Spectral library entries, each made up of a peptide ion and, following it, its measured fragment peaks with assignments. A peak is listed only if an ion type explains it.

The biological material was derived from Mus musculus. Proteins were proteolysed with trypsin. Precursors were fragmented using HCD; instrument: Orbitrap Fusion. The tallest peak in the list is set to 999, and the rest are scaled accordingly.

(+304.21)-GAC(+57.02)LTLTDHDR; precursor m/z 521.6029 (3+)
110.071  606 "immonium H"
175.119  461 "y1"
187.144  294 "internal LT-CO"
214.106  66 "y3(2+)"
215.139  142 "internal LT"
225.098  58 "internal DH-CO"
253.094  67 "internal DH"
290.146  77 "y2"
305.215  136 "cleaved tag"
322.144  97 "y5(2+)"
362.237  185 "b1"
405.279  114 "a2"
410.177  58 "y3-NH3"
427.206  660 "y3"
433.274  682 "b2"
542.233  197 "y4"
565.310  248 "a3"
593.305  999 "b3"
625.270  62 "y5-H2O"
643.280  663 "y5"
678.395  74 "a4"
706.389  307 "b4"
738.352  92 "y6-H2O"
739.337  70 "y6-NH3"
756.365  503 "y6"
789.427  245 "b5-H2O"
807.437  175 "b5"
839.403  86 "y7-H2O"
857.412  414 "y7"
970.494  72 "y8"
Match probability: 0.99

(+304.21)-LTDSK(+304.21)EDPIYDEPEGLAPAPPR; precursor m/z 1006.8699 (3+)
175.119  53 "y1"
183.150  36 "internal PI-CO"
211.145  36 "internal PI"
272.172  39 "y2"
305.215  106 "cleaved tag"
352.199  166 "y3-NH3"
369.225  175 "y3"
390.306  46 "a1"
418.298  132 "b1"
519.344  45 "b2"
537.315  150 "y5"
608.353  50 "y6"
634.376  206 "b3"
641.881  71 "b6(2+)"
699.394  999 "b7(2+)"
747.920  117 "b8(2+)"
764.412  65 "internal DSK(+304.21)E"
778.461  164 "y8"
804.462  85 "b9(2+)"
886.000  61 "b10(2+)"
943.509  189 "b11(2+)"
1001.201  73 "precursor-NH3(3+)"
1004.554  435 "y10"
1133.597  363 "y11"
1193.107  99 "y19(2+)"
1241.649  62 "b17(2+)"
1248.621  84 "y12"
1397.794  56 "b7"
1411.677  116 "y13"
1621.822  457 "y15"
Match probability: 0.99

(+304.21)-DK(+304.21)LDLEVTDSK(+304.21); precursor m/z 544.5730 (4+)
102.055  57 "immonium E"
183.113  23 "internal VT-H2O"
189.087  29 "internal TD-CO"
201.124  55 "internal VT"
217.082  61 "internal TD"
260.675  24 "y2-H2O(2+)"
269.680  51 "y2(2+)"
305.215  72 "cleaved tag"
420.243  36 "b1"
426.777  188 "b2(2+)"
451.321  394 "y1"
483.318  104 "b3(2+)"
520.347  24 "y2-H2O"
538.354  344 "y2"
540.833  933 "b4(2+)"
597.375  397 "b5(2+)"
635.373  24 "y3-H2O"
653.381  228 "y3"
661.896  999 "b6(2+)"
711.431  72 "b7(2+)"
736.419  49 "y4-H2O"
754.429  162 "y4"
Match probability: 0.99

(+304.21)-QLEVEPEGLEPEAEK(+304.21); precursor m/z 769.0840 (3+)
102.055  69 "immonium E"
143.118  44 "internal GL-CO"
171.113  72 "internal GL"
187.072  44 "internal EG"
199.108  218 "internal EP-CO"
209.093  48 "internal EP-H2O"
227.103  354 "internal EP"
284.125  302 "internal PEG"
298.141  94 "internal PEA"
300.156  40 "internal EGL"
305.215  72 "cleaved tag"
397.209  53 "internal PEGL"
413.167  32 "internal EPEG"
427.182  25 "internal EPEA"
430.247  32 "y5-H2O(2+)"
433.275  171 "b1"
439.253  222 "y5(2+)"
451.321  292 "y1"
518.365  25 "a2"
526.252  100 "internal PEGLE"
546.360  126 "b2"
562.354  51 "y2-H2O"
580.365  164 "y2"
647.407  45 "a3"
651.402  364 "y3"
675.402  403 "b3"
746.476  44 "a4"
774.470  382 "b4"
780.443  127 "y4"
875.521  47 "a5"
877.497  612 "y5"
903.513  999 "b5"
988.529  42 "y6-H2O"
1006.535  52 "y6"
1129.610  65 "b7"
1186.629  128 "b8"
1299.705  25 "b9"
1428.767  63 "b10"
Match probability: 0.99

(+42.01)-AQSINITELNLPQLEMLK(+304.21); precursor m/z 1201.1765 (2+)
242.114  410 "b2"
311.136  999 "b3-H2O"
329.146  347 "b3"
339.204  172 "internal LPQ"
424.220  998 "b4-H2O"
442.231  216 "b4"
451.321  594 "y1"
564.404  291 "y2"
669.357  307 "b6"
695.442  251 "y3"
824.489  289 "y4"
937.568  170 "y5"
1162.688  900 "y7"
1389.801  172 "y9"
Match probability: 0.90